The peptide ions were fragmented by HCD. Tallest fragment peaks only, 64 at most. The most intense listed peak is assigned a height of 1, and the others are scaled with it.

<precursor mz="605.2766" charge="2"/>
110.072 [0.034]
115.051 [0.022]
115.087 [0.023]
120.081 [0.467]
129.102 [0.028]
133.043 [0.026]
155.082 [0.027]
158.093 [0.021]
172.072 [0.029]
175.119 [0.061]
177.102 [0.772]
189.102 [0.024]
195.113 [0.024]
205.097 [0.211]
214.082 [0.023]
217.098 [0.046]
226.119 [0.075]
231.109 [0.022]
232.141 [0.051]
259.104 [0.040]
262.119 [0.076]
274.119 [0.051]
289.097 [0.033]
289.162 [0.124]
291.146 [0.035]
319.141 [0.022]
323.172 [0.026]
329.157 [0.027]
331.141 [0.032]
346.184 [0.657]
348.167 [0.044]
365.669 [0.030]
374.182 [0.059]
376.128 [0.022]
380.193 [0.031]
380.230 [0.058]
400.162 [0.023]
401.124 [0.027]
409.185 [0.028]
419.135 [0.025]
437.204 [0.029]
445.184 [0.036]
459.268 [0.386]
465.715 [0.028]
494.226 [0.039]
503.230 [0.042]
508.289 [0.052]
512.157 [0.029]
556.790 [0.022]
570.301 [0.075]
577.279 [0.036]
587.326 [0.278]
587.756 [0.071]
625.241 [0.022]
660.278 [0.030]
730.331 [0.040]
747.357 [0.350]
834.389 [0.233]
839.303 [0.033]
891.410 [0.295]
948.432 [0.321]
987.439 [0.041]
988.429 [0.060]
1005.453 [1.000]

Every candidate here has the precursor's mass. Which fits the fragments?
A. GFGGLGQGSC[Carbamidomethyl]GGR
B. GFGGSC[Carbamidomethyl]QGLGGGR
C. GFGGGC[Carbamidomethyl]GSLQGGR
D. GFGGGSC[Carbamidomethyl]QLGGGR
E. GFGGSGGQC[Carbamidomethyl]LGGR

D (GFGGGSC[Carbamidomethyl]QLGGGR).

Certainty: secure
Identified fragments:
115.051 internal GG
120.081 immonium F
133.043 immonium C(cam)
158.093 y1-NH3
172.072 internal GGG
175.119 y1
177.102 a2
205.097 b2
232.141 y2
259.104 internal GGGS
262.119 b3
289.097 internal C[Carbamidomethyl]Q
289.162 y3
291.146 a4
319.141 b4
329.157 y4-NH3
346.184 y4
365.669 y7-NH3++
374.182 y7++
376.128 internal SC[Carbamidomethyl]Q
409.185 y8-NH3++
437.204 y9-H2O++
445.184 b6-H2O
459.268 y5
465.715 y10-H2O++
494.226 y11-H2O++
503.230 y11++
570.301 y6-NH3
587.326 y6
730.331 y7-NH3
747.357 y7
834.389 y8
891.410 y9
948.432 y10
987.439 y11-H2O
988.429 y11-NH3
1005.453 y11